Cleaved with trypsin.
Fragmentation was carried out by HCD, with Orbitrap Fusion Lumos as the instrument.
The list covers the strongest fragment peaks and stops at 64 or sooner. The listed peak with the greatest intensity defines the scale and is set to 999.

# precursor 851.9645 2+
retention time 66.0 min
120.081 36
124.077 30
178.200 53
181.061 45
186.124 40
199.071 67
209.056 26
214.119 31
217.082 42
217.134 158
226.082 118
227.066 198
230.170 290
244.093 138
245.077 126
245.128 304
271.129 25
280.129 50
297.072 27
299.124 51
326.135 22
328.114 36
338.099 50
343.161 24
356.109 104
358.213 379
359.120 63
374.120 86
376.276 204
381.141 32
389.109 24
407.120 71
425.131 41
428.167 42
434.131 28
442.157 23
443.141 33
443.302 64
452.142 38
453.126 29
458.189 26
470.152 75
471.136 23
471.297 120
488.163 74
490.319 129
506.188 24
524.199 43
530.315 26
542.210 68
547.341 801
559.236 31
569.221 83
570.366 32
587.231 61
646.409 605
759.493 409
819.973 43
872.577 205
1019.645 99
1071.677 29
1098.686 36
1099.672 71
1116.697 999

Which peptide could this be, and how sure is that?
EDENVPFLLVGNK(+229.16) (99%)

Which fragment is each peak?
120.081 = imm F, 186.124 = int NV-CO, 214.119 = int NV, 217.082 = a2, 217.134 = int PF-CO, 226.082 = int EN-H2O, 227.066 = b2-H2O, 230.170 = whole tag, 244.093 = int EN, 245.077 = b2, 245.128 = int PF, 343.161 = int ENV, 356.109 = b3-H2O, 358.213 = int PFL, 359.120 = int DEN, 374.120 = b3, 376.276 = y1, 458.189 = int DENV, 470.152 = b4-H2O, 471.136 = b4-NH3, 471.297 = int PFLL, 488.163 = b4, 490.319 = y2, 530.315 = y3-NH3, 547.341 = y3, 559.236 = a5, 569.221 = b5-H2O, 570.366 = int PFLLV, 587.231 = b5, 646.409 = y4, 759.493 = y5, 872.577 = y6, 1019.645 = y7, 1099.672 = y8-NH3, 1116.697 = y8

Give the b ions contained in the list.
b2, b3, b4 and b5.

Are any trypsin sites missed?
Missed sites: 0.